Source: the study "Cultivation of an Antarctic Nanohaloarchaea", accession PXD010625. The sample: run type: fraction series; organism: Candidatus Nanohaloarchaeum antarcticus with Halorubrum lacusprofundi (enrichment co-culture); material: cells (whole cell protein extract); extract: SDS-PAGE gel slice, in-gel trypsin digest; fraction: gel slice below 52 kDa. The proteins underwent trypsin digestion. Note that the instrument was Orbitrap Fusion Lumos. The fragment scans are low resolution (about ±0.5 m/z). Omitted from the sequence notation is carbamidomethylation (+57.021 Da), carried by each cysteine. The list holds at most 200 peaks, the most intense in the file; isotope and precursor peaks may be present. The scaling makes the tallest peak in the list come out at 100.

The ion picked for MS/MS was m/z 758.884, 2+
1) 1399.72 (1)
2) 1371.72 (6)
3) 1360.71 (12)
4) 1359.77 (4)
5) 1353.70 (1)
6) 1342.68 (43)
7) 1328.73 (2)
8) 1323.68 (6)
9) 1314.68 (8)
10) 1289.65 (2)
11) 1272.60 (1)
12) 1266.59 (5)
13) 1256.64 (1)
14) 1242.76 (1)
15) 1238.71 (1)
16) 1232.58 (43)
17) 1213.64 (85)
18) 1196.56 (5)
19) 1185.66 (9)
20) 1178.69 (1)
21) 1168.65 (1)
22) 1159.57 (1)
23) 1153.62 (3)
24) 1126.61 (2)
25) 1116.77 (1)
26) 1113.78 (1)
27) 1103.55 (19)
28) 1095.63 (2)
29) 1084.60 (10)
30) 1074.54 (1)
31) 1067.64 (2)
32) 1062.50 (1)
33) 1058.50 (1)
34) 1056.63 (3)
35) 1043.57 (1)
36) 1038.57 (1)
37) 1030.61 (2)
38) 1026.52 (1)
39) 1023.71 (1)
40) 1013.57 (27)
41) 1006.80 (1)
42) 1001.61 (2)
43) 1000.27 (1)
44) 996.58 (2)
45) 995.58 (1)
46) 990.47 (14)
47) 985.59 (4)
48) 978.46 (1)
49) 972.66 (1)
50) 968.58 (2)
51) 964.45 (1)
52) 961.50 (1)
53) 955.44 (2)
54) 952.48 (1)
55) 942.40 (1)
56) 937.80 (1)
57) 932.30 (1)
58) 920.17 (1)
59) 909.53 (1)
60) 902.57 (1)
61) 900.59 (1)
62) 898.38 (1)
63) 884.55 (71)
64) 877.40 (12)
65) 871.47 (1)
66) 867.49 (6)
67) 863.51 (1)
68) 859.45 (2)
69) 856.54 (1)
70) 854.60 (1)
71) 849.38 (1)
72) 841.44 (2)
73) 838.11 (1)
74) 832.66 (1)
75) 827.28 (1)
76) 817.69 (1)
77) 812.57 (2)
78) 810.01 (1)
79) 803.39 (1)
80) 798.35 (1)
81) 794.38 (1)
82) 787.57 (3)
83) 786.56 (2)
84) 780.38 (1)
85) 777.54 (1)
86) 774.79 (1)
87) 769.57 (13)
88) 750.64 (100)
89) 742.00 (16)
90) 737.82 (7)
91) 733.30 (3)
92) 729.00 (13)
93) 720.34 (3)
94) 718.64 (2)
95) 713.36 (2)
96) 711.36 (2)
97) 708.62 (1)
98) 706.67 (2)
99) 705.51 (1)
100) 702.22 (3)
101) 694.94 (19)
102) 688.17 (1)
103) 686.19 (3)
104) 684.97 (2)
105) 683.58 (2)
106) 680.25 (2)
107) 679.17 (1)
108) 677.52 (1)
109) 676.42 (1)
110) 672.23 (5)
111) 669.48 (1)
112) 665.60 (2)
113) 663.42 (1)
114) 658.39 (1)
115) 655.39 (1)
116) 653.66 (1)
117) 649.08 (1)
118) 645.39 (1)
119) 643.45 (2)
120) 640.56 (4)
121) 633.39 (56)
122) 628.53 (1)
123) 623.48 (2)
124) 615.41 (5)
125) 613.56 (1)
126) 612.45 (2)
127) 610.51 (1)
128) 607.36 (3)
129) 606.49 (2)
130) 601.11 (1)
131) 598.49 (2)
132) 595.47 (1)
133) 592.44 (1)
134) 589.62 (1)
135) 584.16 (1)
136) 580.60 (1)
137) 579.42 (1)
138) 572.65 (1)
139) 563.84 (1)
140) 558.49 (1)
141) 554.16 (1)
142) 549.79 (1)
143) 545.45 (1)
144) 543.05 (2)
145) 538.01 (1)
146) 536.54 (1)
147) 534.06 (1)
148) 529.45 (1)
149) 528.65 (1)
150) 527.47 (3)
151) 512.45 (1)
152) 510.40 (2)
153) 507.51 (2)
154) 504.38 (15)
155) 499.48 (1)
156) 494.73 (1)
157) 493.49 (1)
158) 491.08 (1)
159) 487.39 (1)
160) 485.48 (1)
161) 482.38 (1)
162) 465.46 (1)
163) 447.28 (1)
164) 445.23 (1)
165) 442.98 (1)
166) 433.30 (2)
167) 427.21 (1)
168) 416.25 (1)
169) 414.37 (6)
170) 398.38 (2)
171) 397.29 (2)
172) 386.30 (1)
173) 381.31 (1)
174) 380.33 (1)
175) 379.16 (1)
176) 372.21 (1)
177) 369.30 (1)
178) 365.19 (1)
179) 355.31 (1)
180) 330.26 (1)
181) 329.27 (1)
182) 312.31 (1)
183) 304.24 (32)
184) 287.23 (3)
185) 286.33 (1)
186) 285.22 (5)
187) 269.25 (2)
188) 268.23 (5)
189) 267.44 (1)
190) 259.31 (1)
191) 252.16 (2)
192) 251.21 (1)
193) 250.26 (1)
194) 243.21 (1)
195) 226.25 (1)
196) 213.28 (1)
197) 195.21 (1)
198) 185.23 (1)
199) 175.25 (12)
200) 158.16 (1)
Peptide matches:
#1 KRELIEDEAEER, probability 99%
Calculated monoisotopic mass: 1515.7529 Da; Explained intensity: 61%; Backbone bonds with an ion: 11 of 11; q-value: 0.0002; Stretches of unproven order: none
Matched peaks: 175.25 y1, 304.24 y2, 504.38 y4, 633.39 y5, 877.40 y7, 990.47 y8, 1103.55 y9, 1232.58 y10, 694.94 y11(2+), 285.22 b2, 414.37 b3, 527.47 b4, 640.56 b5, 769.57 b6, 884.55 b7, 1013.57 b8, 1084.60 b9, 1213.64 b10, 1342.68 b11, 287.23 y2-NH3, 615.41 y5-H2O, 859.45 y7-H2O, 1371.72 y11-NH3, 268.23 b2-NH3, 623.48 b5-NH3, 867.49 b7-NH3, 996.58 b8-NH3, 1067.64 b9-NH3, 1196.56 b10-NH3, 985.59 a8, 1056.63 a9, 1185.66 a10, 1314.68 a11, 528.65 b4 iso1